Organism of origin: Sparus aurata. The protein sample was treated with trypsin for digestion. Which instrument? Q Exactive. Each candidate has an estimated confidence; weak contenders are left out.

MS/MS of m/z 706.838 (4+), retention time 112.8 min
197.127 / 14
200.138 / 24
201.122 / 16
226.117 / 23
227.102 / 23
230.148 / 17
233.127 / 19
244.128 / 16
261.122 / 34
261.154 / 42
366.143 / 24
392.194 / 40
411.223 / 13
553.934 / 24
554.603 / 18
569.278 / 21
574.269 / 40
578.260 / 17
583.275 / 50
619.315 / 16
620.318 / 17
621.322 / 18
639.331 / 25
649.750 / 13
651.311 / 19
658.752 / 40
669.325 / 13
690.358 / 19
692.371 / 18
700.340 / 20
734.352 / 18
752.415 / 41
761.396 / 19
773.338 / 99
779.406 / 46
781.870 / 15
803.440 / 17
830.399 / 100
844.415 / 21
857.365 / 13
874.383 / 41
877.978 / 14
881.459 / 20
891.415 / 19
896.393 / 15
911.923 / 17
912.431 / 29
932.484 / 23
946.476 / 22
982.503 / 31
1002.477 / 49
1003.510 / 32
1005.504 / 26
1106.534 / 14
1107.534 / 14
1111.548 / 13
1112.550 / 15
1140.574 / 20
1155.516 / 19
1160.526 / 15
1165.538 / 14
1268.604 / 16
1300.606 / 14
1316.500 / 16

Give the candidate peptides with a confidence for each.
SADDRLDTKYPYVC[Carbamidomethyl]HAELNAIMNK
Probability: 0.99

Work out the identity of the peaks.
y2 = 261.154, y3 = 392.194, y6 = 690.358, y7 = 803.440, y8 = 932.484, y9 = 1003.510, y10 = 1140.574, y11 = 1300.606, y12++ = 700.340, y13++ = 781.870, y14++ = 830.399, y14+++ = 553.934, y15++ = 911.923, b7 = 773.338, b8 = 874.383, b9 = 1002.477, b10 = 1165.538, b10++ = 583.275, b20++ = 1160.526, y2-NH3 = 244.128, b8-NH3 = 857.365, b10-H2O++ = 574.269, TK internal = 230.148, YP-CO internal = 233.127, YP internal = 261.122, y15++ isotope = 912.431

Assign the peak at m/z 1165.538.
That peak, m/z 1165.538, is b10: the first 10 residues (SADDRLDTKY), charge 1+.

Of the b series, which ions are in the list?
b7, b8, b9, b10 and b20.

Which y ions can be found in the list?
y2, y3, y6, y7, y8, y9, y10, y11, y12, y13, y14 and y15.

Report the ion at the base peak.
The signal at m/z 830.399 is annotated y14++: the last 14 residues (PYVCHAELNAIMNK), charge 2+.